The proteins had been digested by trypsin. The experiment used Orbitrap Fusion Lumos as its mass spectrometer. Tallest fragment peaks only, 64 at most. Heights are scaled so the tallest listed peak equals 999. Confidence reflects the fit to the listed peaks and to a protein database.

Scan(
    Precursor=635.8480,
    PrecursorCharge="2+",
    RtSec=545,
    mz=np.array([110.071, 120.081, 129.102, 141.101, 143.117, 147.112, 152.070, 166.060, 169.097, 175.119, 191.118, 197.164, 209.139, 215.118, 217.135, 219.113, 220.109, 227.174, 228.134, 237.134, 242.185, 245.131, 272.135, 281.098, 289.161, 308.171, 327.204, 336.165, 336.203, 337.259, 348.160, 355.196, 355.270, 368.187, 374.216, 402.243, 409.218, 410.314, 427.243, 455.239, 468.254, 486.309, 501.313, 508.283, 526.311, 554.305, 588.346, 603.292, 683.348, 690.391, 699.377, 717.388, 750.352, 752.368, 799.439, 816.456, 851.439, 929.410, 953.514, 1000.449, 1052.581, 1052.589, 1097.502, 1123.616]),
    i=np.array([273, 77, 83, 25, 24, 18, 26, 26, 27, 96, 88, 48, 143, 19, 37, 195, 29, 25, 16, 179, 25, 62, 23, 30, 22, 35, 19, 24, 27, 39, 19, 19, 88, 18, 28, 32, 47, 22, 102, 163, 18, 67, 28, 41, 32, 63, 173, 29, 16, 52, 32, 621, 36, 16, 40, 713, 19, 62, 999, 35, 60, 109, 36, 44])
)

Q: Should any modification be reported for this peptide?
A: Nope.

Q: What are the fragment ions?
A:
110.07: imm(H)
120.08: imm(F)
175.12: y1
191.12: a2
209.14: internal VH-CO
219.11: b2
228.13: internal LN
237.13: internal VH
272.14: y2-NH3
289.16: y2
308.17: internal AVH
327.20: internal VLN
336.20: internal VHV
402.24: y3
427.24: a4
455.24: b4
468.25: y8-H2O(2+)
501.31: y4
526.31: a5
554.31: b5
588.35: y5
683.35: b6
699.38: y6-H2O
717.39: y6
752.37: b7-H2O
816.46: y7
851.44: b8-H2O
953.51: y8
1052.58: y9
1123.62: y10

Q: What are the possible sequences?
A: FAVHVESVLNR - 99%

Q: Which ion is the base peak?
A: The ion at m/z 953.514 is y8, corresponding to the last 8 residues (HVESVLNR), charge 1+.

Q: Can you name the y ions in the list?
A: y1, y2, y3, y4, y5, y6, y7, y8, y9 and y10.

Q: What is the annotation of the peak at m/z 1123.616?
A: The peak at m/z 1123.616 is the ion y10, which here means the last 10 residues (AVHVESVLNR), charge 1+.